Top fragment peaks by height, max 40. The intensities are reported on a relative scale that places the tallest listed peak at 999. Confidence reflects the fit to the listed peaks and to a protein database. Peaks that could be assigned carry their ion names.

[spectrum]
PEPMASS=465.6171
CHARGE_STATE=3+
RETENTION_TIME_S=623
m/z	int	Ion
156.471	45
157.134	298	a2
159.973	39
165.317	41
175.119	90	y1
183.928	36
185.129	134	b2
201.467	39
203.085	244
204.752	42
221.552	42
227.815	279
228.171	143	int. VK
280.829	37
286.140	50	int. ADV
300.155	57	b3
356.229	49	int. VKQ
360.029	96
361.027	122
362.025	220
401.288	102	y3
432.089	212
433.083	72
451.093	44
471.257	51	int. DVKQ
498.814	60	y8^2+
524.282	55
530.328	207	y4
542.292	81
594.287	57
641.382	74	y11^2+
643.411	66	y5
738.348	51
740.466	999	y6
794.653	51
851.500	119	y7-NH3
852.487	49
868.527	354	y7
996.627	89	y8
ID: IADVKQPLEIIR [0.99]
Mods: none; Share of listed intensity explained: 60%; Cleavages seen: 10 of 11; Precursor neutral mass: 1393.829 Da; Residues the ladder does not order: none

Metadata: Species of origin: Campylobacter jejuni. The sample: material: bacterial colonies isolated from retail chicken meat; medium: selective agar, microaerobic, 37 °C; extract: whole-cell lysate, in-gel trypsin digest. The digesting enzyme was trypsin. Instrument = Orbitrap Exploris 240.